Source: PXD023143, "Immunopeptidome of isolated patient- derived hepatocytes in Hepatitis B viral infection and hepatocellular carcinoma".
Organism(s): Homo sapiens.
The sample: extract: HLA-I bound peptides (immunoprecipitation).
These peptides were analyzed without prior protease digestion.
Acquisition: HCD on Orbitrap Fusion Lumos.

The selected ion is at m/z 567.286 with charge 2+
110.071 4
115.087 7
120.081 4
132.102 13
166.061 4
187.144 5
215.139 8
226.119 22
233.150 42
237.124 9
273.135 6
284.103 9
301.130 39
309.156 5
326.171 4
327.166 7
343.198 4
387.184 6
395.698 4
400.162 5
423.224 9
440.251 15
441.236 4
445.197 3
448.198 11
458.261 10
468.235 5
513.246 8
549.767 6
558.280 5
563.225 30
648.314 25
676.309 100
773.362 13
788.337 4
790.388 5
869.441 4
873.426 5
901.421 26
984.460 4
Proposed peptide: YHFDLPQTL
ID confidence: 99%
PTMs: none | Elemental formula: C54H76N12O15 | Theoretical neutral mass: 1132.5553 Da | Explained intensity: 85% | From protein: Cytosolic beta-glucosidase (GBA3, Q9H227) | Protein's organism: Homo sapiens | Residues the ladder does not order: Y1-H2
Annotated peaks: 110.071 imm H | 120.081 imm F | 132.102 y1 | 215.139 y2-H2O | 226.119 internal-PQ | 233.150 y2 | 273.135 a2 | 301.130 b2 | 309.156 internal-PQT-H2O | 326.171 internal-DLP | 327.166 internal-PQT | 343.198 y3-H2O | 387.184 b6²⁺ | 400.162 internal-HFD | 440.251 y4-H2O | 441.236 y4-NH3 | 448.198 b3 | 458.261 y4 | 513.246 internal-HFDL | 558.280 precursor-H2O²⁺ | 563.225 b4 | 648.314 a5 | 676.309 b5 | 773.362 b6 | 873.426 a7 | 901.421 b7 | 984.460 b8-H2O